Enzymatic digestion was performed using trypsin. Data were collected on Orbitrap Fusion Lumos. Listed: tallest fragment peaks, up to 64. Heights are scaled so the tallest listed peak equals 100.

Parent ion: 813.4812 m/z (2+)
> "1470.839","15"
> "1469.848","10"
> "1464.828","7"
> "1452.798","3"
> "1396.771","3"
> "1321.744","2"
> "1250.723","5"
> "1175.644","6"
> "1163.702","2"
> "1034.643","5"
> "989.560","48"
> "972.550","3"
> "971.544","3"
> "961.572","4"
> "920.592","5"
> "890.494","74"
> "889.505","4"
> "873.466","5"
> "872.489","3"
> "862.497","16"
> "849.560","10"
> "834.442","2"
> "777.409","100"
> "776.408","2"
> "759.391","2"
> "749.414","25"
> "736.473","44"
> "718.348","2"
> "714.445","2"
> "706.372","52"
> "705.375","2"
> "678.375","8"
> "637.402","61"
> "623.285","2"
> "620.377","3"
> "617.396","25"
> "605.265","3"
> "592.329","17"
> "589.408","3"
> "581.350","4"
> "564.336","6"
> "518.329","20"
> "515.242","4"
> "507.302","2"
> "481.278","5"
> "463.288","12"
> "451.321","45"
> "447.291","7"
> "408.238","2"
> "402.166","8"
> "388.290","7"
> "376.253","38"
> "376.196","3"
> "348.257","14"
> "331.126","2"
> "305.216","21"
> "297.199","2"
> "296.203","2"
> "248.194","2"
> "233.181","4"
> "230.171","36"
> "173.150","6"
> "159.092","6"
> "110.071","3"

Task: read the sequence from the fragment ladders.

Precursor (2+) at m/z 813.4812: neutral mass 1624.948 Da.

From the C-terminus, the y series, with water plus one proton (19.018) as its origin:
y1 451.321: +432.303 = K(+304.21)
y2 637.402: +186.081 = W
y3 736.473: +99.071 = V
y4 849.560: +113.087 = L/I
y5 920.592: +71.032 = A
y6 1034.643: +114.051 = N
y8 1250.723: +216.080 = a gap that fits D + T, or E + S (order open)
MH+ - last y ion: 375.23 = A with the terminal +304.21

The b series is read from the N-terminus and starts from a proton (1.007):
b1 376.253: +375.246 = A with the terminal +304.21
b2 463.288: +87.035 = S
b3 592.329: +129.041 = E
b4 706.372: +114.043 = N
b5 777.409: +71.037 = A
b6 890.494: +113.085 = L/I
b7 989.560: +99.066 = V
b8 1175.644: +186.084 = W
Delta (MH+ - H2O - last b): 432.30 = K(+304.21)

Answer: the peptide is [+304.2071]-ASENAIVWK[+304.2071], with calculated mass 1624.943 Da. The mass differences alone cannot distinguish L from I.

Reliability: very high
Identified fragments:
* 159.092 = immonium W
* 305.216 = cleaved tag
* 331.126 = int SEN
* 348.257 = a1+
* 376.253 = b1+
* 402.166 = int SENA
* 451.321 = y1+
* 463.288 = b2+
* 564.336 = a3+
* 592.329 = b3+
* 620.377 = y2-NH3+
* 637.402 = y2+
* 678.375 = a4+
* 706.372 = b4+
* 736.473 = y3+
* 749.414 = a5+
* 777.409 = b5+
* 849.560 = y4+
* 862.497 = a6+
* 872.489 = b6-H2O+
* 873.466 = b6-NH3+
* 890.494 = b6+
* 920.592 = y5+
* 961.572 = a7+
* 971.544 = b7-H2O+
* 972.550 = b7-H2O+ isotope
* 989.560 = b7+
* 1034.643 = y6+
* 1175.644 = b8+
* 1250.723 = y8+